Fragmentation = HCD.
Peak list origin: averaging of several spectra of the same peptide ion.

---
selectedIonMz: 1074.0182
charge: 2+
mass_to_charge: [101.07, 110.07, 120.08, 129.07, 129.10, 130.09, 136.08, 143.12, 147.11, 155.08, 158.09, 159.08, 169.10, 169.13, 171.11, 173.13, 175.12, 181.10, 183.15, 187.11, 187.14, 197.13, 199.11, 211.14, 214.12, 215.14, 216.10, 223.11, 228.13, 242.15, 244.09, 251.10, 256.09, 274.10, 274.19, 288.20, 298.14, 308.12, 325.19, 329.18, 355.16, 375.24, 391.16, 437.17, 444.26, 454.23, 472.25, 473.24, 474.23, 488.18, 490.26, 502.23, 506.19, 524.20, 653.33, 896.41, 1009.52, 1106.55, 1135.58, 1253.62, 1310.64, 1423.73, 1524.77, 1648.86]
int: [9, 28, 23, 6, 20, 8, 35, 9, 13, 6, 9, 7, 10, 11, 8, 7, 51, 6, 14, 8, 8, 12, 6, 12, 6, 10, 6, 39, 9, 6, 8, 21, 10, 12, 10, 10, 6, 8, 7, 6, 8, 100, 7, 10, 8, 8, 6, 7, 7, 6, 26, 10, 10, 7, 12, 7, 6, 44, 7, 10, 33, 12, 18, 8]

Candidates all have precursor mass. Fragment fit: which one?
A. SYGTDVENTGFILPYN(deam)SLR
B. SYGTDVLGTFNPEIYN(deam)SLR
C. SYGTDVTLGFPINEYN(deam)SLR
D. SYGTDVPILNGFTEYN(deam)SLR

C
The number of matched b and y ions is 9 for A, 11 for B, 14 for C and 9 for D.

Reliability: firm
Fragment assignments: imm(F) (120.08) | imm(Y) (136.08) | internal LG-28 (143.12) | y1-17 (158.09) | internal GT (159.08) | internal LG (171.11) | y1 (175.12) | internal PI-28 (183.15) | internal TL-28 (187.14) | internal TL-18 (197.13) | internal PI (211.14) | internal TL (215.14) | internal NE-28 (216.10) | a2 (223.11) | internal IN (228.13) | internal NE (244.09) | b2 (251.10) | internal GTD-18 (256.09) | internal GTD (274.10) | y2 (288.20) | b3 (308.12) | internal PIN (325.19) | y3 (375.24) | b4-18 (391.16) | internal YGTD (437.17) | internal PINE (454.23) | y4-18 (472.25) | y4-17 (473.24) | y4 (490.26) | b5-18 (506.19) | b5 (524.20) | y5 (653.33) | y7 (896.41) | y9 (1106.55) | y10 (1253.62) | y11 (1310.64) | y12 (1423.73) | y13 (1524.77)